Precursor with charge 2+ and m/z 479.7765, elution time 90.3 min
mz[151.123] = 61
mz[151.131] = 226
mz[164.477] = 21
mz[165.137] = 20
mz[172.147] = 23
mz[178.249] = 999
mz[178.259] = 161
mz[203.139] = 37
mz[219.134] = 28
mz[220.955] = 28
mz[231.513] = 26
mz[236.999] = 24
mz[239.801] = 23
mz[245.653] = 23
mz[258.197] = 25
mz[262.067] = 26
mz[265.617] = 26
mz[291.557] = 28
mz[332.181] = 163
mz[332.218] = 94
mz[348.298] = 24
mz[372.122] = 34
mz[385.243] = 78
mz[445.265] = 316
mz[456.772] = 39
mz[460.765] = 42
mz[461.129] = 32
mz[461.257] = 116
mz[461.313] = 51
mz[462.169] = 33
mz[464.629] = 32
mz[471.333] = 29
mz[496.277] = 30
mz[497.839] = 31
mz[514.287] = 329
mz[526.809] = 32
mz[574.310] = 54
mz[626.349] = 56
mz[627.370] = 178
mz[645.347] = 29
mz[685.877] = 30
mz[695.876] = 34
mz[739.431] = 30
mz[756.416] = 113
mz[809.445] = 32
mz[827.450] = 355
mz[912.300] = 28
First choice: SLLAELEAI 0.99
Modifications: none
Monoisotopic mass: 957.5383 Da
Precursor mass error: +0.2 ppm
Bond coverage: 6 of 8
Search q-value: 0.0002
Protein: Transcription termination factor 2 (TTF2, Q9UNY4)
Taxon: Homo sapiens
Annotated peaks: y2 at 203.139; y3 at 332.181; b4 at 385.243; y4 at 445.265; b5-H2O at 496.277; b5 at 514.287; y5 at 574.310; b6 at 627.370; y6 at 645.347; b7 at 756.416; b8-H2O at 809.445; b8 at 827.450

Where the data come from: Species: Homo sapiens. No protease digestion was performed before the peptides were measured. Dissociation method: CID.